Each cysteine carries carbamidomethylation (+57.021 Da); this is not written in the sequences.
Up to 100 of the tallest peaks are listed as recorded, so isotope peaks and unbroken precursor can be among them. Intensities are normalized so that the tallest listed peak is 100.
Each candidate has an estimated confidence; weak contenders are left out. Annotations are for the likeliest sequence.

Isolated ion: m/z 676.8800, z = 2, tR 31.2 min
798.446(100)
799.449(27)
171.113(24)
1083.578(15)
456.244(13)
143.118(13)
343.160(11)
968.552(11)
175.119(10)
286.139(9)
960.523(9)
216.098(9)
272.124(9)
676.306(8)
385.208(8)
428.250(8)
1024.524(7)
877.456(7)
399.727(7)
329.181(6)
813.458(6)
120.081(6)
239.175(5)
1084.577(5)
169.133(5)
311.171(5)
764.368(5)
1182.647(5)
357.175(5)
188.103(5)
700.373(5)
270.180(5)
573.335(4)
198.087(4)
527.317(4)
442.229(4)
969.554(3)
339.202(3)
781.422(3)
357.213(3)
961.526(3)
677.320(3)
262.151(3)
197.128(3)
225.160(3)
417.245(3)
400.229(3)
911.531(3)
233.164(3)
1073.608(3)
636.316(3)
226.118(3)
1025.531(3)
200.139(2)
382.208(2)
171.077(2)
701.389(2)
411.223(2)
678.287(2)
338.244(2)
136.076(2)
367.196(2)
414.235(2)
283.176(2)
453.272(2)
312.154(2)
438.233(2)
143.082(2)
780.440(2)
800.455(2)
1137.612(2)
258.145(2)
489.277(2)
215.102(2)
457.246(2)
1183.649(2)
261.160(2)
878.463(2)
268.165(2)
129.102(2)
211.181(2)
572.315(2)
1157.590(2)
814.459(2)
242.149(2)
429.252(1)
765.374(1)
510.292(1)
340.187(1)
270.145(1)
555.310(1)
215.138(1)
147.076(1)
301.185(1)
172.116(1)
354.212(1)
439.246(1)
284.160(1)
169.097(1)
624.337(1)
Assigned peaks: 143.118: a2, 171.113: b2, 172.116: b2 iso1, 175.119: y1, 215.102: int. VD, 226.118: int. PQ, 268.165: int. GIP, 270.180: b3, 272.124: int. VDG, 286.139: int. AVD, 339.202: int. IPQ, 343.160: int. AVDG, 357.213: a4, 367.196: b4-H2O, 382.208: int. PQGV, 385.208: b4, 399.727: y7++, 400.229: y7++ iso1, 414.235: a5, 417.245: y3, 442.229: b5, 527.317: a6, 555.310: b6, 573.335: y5, 624.337: int. PQGVLE, 701.389: y6, 780.440: y7-H2O, 781.422: y7-NH3, 798.446: y7, 799.449: y7 iso1, 800.455: y7 iso2, 911.531: y8, 968.552: y9, 969.554: y9 iso1, 1083.578: y10, 1084.577: y10 iso1, 1182.647: y11, 1183.649: y11 iso1
Rank 1: VAVDGIPQGVLER
ID confidence: 0.99
Mods: none
Elemental formula: C59H101N17O19
Share of listed intensity explained: 61%
Source protein: Beta-galactosidase (GLB1, P16278)
Location: 445-457
Organism: Homo sapiens
Neutral mass: 1351.745 Da
Order taken from the database: V1-A2, G9-V10, L11-E12

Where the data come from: The sample derives from Homo sapiens. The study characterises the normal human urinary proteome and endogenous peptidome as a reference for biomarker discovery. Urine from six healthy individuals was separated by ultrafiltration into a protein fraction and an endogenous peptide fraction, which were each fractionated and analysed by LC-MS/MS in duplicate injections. The sample: material: urine; clinical group: healthy; extract: protein fraction (ultrafiltration retentate, digested); fraction: fraction 3-5; method: LC-MS/MS, Q Exactive. Spectra were acquired by HCD fragmentation.